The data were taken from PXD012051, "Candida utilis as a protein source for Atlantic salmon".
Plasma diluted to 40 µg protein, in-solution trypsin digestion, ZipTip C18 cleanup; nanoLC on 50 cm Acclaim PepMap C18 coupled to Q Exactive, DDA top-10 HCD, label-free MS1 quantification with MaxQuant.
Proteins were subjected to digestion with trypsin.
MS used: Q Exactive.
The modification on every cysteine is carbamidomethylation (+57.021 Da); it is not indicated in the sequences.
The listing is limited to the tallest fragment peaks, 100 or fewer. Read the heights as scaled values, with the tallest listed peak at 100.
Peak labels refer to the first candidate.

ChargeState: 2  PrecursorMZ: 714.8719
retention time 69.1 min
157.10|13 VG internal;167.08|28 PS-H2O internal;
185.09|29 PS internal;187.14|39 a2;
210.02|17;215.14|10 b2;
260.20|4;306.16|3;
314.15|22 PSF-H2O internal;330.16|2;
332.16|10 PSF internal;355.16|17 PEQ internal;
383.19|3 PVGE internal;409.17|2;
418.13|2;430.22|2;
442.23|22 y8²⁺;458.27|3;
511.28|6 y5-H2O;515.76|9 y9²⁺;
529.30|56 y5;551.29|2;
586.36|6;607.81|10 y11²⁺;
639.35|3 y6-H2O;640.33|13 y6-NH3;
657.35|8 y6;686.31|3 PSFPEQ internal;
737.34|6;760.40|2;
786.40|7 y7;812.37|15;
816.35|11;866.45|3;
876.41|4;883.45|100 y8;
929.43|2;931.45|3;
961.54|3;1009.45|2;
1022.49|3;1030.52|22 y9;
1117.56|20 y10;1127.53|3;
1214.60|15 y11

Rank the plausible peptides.
TLPSFPEQPVGEK (prob. 99%)

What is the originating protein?
Fetuin B (fetub, A0A1S3KK24), residues 447 to 459.

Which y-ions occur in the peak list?
y5, y6, y7, y8, y9, y10 and y11.